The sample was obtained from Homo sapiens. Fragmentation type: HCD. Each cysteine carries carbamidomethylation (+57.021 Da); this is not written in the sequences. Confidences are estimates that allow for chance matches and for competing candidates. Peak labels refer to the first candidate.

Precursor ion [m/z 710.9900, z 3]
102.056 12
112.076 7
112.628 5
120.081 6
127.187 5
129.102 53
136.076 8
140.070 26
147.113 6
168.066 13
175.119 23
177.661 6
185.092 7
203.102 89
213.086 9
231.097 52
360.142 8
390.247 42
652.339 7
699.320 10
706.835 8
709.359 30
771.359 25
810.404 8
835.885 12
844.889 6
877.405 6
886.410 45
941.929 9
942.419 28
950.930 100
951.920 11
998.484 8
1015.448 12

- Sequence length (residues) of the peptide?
  18 residues.

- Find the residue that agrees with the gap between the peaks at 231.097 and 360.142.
  Delta = 129.045; match: glutamate (E) (residue mass 129.043).

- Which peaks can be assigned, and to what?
  y1 = 175.119 | y3 = 390.247 | y5 = 652.339 | y6 = 709.359 | y7 = 810.404 | y9 = 998.484 | y12(2+) = 706.835 | y13(2+) = 771.359 | y14(2+) = 835.885 | y15(2+) = 886.410 | y16(2+) = 950.930 | y17(2+) = 1015.448 | b2 = 231.097 | b3 = 360.142 | y15-18(2+) = 877.405 | y16-18(2+) = 941.929 | y16-17(2+) = 942.419 | b2-18 = 213.086 | a2 = 203.102 | immonium E = 102.056 | immonium F = 120.081

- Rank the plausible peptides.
  * TEETEEREESTTGFDKSR, highly likely

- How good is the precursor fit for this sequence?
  +6.2 ppm, based on a calculated m/z of 710.9856.